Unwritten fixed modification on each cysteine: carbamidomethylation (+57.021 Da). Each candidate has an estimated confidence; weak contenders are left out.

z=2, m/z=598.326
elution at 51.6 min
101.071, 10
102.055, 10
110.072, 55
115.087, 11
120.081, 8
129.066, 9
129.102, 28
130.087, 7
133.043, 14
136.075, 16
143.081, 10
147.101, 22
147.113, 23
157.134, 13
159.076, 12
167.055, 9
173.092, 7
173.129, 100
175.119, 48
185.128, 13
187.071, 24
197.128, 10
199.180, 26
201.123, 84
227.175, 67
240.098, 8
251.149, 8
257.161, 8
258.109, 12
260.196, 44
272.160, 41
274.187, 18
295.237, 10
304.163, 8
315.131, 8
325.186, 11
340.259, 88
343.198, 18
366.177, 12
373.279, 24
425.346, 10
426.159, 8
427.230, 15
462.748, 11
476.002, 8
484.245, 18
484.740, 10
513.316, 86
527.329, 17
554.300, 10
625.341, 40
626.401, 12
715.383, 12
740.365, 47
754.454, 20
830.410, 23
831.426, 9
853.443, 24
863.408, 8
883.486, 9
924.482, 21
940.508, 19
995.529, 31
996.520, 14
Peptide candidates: {"SLAAIDAHLER": "firm, 99%"}
Mods: none; Bonds covered: 8 of 10; Order not fixed by the main ion series: S1-L2, H8-L9
Peak annotations: 102.055 is E immonium; 110.072 is H immonium; 173.129 is a2; 175.119 is y1; 201.123 is b2; 272.160 is b3; 304.163 is y2; 325.186 is b4-H2O; 343.198 is b4; 427.230 is y7++; 462.748 is y8++; 554.300 is y4; 625.341 is y5; 740.365 is y6; 924.482 is y8; 995.529 is y9
Likely co-fragmented peptide: ADAGEQLPQLR, 2+, precursor 599.32. Ions: 187.071 is b2; 258.109 is b3; 315.131 is b4; 513.316 is y4; 626.401 is y5; 754.454 is y6

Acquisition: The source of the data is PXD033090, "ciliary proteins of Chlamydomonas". The material is from Chlamydomonas reinhardtii. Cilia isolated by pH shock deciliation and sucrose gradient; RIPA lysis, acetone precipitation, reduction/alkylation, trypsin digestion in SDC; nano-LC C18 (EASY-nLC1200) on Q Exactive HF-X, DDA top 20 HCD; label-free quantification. Sample conditions: strain: 21gr (CC-1690, mt+); genotype: wild type; material: cilia. Digested with trypsin. The data were collected using HCD fragmentation.